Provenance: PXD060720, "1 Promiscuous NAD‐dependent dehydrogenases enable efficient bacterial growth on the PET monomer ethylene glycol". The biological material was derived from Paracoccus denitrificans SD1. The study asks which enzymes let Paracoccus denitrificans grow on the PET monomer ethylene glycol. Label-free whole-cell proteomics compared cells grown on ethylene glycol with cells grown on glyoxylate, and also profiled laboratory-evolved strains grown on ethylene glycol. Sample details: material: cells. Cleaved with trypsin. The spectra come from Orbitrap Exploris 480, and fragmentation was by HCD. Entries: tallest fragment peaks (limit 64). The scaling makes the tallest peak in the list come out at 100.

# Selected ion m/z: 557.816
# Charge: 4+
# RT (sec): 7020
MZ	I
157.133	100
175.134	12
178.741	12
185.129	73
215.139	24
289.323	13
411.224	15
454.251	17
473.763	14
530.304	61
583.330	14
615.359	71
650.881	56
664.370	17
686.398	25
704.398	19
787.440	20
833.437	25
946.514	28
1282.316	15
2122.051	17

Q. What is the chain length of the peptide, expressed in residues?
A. The peptide is 21 residues long.

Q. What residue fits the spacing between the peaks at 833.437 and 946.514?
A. A gap of 113.077 fits leucine or isoleucine (L/I), residue mass 113.084.

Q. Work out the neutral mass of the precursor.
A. Subtract 1.00728 from the m/z and multiply the result by 4: 2227.235 Da.

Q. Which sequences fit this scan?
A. AIELDITTAAGIILEHLAHAR
Posterior probability: 99%
Close rivals: none close

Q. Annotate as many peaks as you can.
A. 454.25 is y4+ | 704.40 is y6+ | 833.44 is y7+ | 946.51 is y8+ | 473.76 is y8++ | 530.30 is y9++ | 615.36 is y11++ | 650.88 is y12++ | 686.40 is y13++ | 787.44 is y15++ | 185.13 is b2+ | 157.13 is a2+ | 215.14 is int(IT)